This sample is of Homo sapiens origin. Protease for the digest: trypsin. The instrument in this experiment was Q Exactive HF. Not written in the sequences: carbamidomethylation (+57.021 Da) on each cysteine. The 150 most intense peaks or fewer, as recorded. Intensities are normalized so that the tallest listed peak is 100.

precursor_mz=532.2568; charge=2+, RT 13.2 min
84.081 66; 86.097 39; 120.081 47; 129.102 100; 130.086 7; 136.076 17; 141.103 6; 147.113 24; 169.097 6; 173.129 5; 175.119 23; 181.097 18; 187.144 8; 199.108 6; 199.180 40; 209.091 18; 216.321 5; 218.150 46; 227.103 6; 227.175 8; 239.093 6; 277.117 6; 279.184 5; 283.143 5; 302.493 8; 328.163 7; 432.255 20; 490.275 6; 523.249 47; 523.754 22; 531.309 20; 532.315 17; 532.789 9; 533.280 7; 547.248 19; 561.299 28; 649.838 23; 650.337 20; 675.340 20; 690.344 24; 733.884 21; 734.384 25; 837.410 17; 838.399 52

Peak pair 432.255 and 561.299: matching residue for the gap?
That is a gap of 129.044, so it matches glutamate (E) (residue mass 129.043).

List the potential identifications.
EPFEEKQ(+0.98)R (0.95)

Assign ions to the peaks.
84.081,imm(K-NH3)
120.081,imm(F)
175.119,y1
199.108,a2
209.091,b2-H2O
227.103,b2
432.255,y3
523.249,p-H2O²⁺
523.754,p-H2O²⁺ M+1
561.299,y4
690.344,y5
837.410,y6

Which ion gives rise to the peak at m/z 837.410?
m/z: 837.410 | Ion: y6 | Description: the last 6 residues (FEEKQR), charge 1+